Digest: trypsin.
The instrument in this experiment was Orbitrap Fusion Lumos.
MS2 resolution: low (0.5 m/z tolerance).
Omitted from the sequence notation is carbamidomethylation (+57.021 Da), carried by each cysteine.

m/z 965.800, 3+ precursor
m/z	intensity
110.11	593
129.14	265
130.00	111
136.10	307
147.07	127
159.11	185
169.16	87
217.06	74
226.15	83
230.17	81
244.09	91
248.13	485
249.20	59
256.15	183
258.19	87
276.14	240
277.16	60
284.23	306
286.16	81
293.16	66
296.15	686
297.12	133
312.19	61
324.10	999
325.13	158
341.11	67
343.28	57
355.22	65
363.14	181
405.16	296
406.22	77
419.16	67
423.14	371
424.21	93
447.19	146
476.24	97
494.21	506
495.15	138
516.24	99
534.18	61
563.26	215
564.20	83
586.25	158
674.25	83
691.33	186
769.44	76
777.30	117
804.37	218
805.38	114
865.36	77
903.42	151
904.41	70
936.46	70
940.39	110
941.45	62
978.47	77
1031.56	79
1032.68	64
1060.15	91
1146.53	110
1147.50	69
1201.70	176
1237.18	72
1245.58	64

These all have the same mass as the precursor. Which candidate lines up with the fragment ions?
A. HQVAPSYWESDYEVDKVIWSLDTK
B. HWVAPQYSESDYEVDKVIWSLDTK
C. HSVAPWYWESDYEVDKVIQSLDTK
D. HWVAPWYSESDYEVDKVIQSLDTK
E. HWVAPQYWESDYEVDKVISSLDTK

Select D (HWVAPWYSESDYEVDKVIQSLDTK). Ion matches (b and y): 6 for A, 12 for B, 14 for C, 23 for D and 11 for E.

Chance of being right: 0.99
Fragment assignments: 110.11 = imm(H) | 129.14 = y1-H2O | 136.10 = imm(Y) | 147.07 = y1 | 159.11 = imm(W) | 248.13 = y2 | 296.15 = a2 | 324.10 = b2 | 363.14 = y3 | 405.16 = b3-H2O | 406.22 = b3-H2O M+1 | 423.14 = b3 | 424.21 = b3 M+1 | 476.24 = y4 | 494.21 = b4 | 495.15 = b4 M+1 | 516.24 = y9(2+) | 563.26 = y5 | 564.20 = y5 M+1 | 674.25 = y6-NH3 | 691.33 = y6 | 769.44 = y13(2+) | 777.30 = b6 | 804.37 = y7 | 805.38 = y7 M+1 | 903.42 = y8 | 904.41 = y8 M+1 | 940.39 = b7 | 941.45 = b7 M+1 | 978.47 = y17(2+) | 1031.56 = y9 | 1032.68 = y9 M+1 | 1060.15 = y18(2+) | 1146.53 = y10 | 1147.50 = y10 M+1 | 1201.70 = y20(2+) or b20-H2O(2+) | 1237.18 = y21(2+) | 1245.58 = y11